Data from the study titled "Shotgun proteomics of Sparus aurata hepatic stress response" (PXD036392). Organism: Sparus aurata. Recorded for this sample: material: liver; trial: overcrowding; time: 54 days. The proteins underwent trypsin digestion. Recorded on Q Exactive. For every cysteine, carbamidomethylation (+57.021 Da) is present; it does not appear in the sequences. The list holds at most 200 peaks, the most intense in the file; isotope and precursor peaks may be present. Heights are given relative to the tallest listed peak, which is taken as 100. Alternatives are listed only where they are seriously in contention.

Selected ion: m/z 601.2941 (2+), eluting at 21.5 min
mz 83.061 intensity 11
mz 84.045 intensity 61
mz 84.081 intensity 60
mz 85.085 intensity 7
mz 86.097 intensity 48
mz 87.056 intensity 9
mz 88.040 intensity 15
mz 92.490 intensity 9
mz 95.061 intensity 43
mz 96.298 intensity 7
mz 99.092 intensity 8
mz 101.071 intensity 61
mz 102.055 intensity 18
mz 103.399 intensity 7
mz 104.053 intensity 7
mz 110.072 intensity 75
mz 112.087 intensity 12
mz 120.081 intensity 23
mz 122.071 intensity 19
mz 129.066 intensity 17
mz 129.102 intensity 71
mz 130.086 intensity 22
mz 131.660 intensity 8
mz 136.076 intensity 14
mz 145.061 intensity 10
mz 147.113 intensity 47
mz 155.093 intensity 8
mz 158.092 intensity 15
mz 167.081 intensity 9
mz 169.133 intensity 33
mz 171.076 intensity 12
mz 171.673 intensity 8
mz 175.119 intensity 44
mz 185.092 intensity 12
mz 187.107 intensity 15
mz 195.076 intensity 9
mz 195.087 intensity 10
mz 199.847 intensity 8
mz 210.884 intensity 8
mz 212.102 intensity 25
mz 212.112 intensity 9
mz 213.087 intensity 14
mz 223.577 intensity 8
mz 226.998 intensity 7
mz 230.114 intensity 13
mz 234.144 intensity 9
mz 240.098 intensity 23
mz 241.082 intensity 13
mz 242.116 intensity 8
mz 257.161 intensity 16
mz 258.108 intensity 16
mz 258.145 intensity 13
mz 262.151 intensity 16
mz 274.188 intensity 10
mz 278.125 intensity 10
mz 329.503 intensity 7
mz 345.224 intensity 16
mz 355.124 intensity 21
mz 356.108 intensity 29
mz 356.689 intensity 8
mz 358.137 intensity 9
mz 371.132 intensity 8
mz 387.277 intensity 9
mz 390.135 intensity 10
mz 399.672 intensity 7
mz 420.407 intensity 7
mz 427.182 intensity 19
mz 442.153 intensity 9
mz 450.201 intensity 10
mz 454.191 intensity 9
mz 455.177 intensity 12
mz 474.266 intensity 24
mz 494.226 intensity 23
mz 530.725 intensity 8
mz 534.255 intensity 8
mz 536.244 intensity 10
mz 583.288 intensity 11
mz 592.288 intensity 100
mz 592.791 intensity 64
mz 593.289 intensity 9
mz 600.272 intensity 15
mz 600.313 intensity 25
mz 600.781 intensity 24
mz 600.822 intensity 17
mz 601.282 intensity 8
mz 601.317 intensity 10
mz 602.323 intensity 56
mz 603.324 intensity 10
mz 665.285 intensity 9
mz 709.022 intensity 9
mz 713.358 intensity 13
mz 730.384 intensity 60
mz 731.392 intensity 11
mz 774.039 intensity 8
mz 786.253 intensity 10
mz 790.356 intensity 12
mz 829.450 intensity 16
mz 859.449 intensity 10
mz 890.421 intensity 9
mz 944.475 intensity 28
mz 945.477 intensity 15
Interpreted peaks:
y(1) 175.12
y(2) 274.19
y(3) 345.22
y(4) 474.27
y(6) 730.38
y(7) 829.45
y(8) 944.48
b(2) 258.11
y(1)-NH3 158.09
y(2)-NH3 257.16
y(6)-NH3 713.36
y(6)-H2O 2+ 356.69
b(2)-H2O 240.10
b(2)-NH3 241.08
b(3)-H2O 355.12
b(3)-NH3 356.11
b(4)-H2O 454.19
b(4)-NH3 455.18
a(1) 101.07
a(2) 230.11
precursor-H2O 2+ 592.29
Imm-E-H2O 84.05
Imm-D 88.04
Imm-E 102.06
Imm-R-NH3 112.09
precursor-H2O 2+ iso1 592.79
precursor-H2O 2+ iso2 593.29
y(6) iso1 731.39
y(8) iso1 945.48
Top hit: QEDVQQEAVR
ID confidence: confident, 99%
Formula: C48H80N16O20; Calculated monoisotopic mass: 1200.5735 Da; Intensity explained: 39%; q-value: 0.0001; From protein: Iron-sulfur cluster assembly enzyme b (ISCU, A0A671XJU7); Protein positions: 153-162; Taxon: Sparus aurata; Residues whose order the peaks leave open: Q1-E2